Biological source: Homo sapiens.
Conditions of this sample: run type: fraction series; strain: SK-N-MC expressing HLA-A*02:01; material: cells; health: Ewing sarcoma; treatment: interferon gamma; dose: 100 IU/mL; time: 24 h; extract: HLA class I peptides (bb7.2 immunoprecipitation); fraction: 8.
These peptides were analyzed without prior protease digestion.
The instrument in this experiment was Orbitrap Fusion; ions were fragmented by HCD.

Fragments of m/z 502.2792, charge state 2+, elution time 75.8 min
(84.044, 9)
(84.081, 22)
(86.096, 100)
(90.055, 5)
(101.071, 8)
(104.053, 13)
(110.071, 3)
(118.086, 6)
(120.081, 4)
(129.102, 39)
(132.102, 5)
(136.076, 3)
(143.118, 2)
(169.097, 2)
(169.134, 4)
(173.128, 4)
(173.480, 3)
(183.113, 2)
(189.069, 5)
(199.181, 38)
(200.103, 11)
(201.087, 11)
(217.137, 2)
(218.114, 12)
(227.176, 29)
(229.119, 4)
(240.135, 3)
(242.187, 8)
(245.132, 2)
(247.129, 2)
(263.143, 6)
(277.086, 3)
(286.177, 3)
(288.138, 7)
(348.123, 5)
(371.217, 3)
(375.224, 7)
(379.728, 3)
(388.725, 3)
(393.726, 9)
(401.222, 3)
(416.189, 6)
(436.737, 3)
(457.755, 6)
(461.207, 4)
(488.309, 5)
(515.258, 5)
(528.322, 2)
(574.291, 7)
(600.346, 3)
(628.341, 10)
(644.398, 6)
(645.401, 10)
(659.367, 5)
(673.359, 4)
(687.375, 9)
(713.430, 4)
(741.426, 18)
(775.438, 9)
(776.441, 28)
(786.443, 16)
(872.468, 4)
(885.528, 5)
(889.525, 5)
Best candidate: LLAEM(+15.99)LVQA
Confidence: probable
Not ruled out: EMVTLLVQA (outside chance)
Different peptides fit this precursor.
Modified residues: oxidation on M5
Chemical formula: C44H78N10O14S
Calculated monoisotopic mass: 1002.5420 Da
Mass error: +1.9 ppm
Precursor neutral mass: 1002.544 Da
Matched peaks, assuming the first:
(84.044, 9) imm E-H2O
(84.081, 22) ?
(86.096, 100) imm L/I
(90.055, 5) y1
(101.071, 8) imm Q
(104.053, 13) imm M
(110.071, 3) ?
(118.086, 6) ?
(120.081, 4) ?
(129.102, 39) ?
(132.102, 5) ?
(136.076, 3) ?
(143.118, 2) ?
(169.097, 2) ?
(169.134, 4) ?
(173.128, 4) ?
(173.480, 3) ?
(183.113, 2) ?
(189.069, 5) ?
(199.181, 38) a2
(200.103, 11) y2-H2O
(201.087, 11) y2-NH3
(217.137, 2) ?
(218.114, 12) y2
(227.176, 29) b2
(229.119, 4) ?
(240.135, 3) ?
(242.187, 8) ?
(245.132, 2) ?
(247.129, 2) ?
(263.143, 6) ?
(277.086, 3) internal EM(+15.99)
(286.177, 3) ?
(288.138, 7) ?
(348.123, 5) internal AEM(+15.99)
(371.217, 3) ?
(375.224, 7) ?
(379.728, 3) ?
(388.725, 3) ?
(393.726, 9) ?
(401.222, 3) ?
(416.189, 6) ?
(436.737, 3) ?
(457.755, 6) ?
(461.207, 4) internal LAEM(+15.99)
(488.309, 5) ?
(515.258, 5) ?
(528.322, 2) ?
(574.291, 7) b5
(600.346, 3) ?
(628.341, 10) ?
(644.398, 6) ?
(645.401, 10) ?
(659.367, 5) ?
(673.359, 4) ?
(687.375, 9) b6
(713.430, 4) ?
(741.426, 18) ?
(775.438, 9) ?
(776.441, 28) ?
(786.443, 16) b7
(872.468, 4) ?
(885.528, 5) ?
(889.525, 5) ?
Probably mixed in: ILMGVLKEV, 2+, precursor 501.31. Ions: y1 118.09; y2 247.13; y3 375.22; y4 488.31; y6 644.40; y7 775.44